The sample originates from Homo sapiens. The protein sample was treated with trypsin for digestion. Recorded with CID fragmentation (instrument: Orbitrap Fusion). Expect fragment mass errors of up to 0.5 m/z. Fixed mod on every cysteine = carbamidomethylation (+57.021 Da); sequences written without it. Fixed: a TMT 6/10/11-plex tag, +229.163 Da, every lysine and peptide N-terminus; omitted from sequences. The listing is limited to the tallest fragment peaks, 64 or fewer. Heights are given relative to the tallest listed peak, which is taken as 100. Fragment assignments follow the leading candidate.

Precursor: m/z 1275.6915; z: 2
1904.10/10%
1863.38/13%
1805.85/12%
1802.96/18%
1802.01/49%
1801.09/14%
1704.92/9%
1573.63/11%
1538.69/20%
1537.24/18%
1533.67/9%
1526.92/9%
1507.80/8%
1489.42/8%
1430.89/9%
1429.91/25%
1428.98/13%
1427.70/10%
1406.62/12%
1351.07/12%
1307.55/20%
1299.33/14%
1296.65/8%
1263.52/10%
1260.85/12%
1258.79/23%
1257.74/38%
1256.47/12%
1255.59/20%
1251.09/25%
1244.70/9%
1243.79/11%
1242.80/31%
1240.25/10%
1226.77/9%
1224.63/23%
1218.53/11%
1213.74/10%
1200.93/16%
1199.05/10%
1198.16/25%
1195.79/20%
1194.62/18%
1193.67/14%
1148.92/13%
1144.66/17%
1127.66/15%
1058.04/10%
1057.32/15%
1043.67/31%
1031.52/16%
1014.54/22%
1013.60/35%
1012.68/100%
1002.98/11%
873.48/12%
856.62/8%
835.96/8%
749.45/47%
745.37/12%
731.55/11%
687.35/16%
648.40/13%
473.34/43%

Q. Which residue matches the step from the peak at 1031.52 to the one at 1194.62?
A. Here the gap is 163.10, a match for tyrosine (Y) with its residue mass of 163.06.

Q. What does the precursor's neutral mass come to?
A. From (m/z − 1.00728) × 2 we get 2549.368 Da.

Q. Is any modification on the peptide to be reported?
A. No, none to report.

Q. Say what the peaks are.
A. y2 +PK 473.34, y5 +SGQ 745.37, y6 +Q 873.48, y8 +GL 1043.67, y9 +T 1144.66, y10 +L 1257.74, y14 1704.92, y15 +P 1802.01, b4 648.40, b5 +T 749.45, b8 +PGQ 1031.52, b9 +Y 1194.62, b11 +VL 1406.62, b12 +T 1507.80, b15 +GLQ 1805.85, y9-NH3 1127.66, y10 M+1 1258.79, y15 M+1 1802.96

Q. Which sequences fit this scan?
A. ESTTTPGQYVLTGLQSGQPK (0.99)

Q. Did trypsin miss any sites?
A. Missed sites: 0.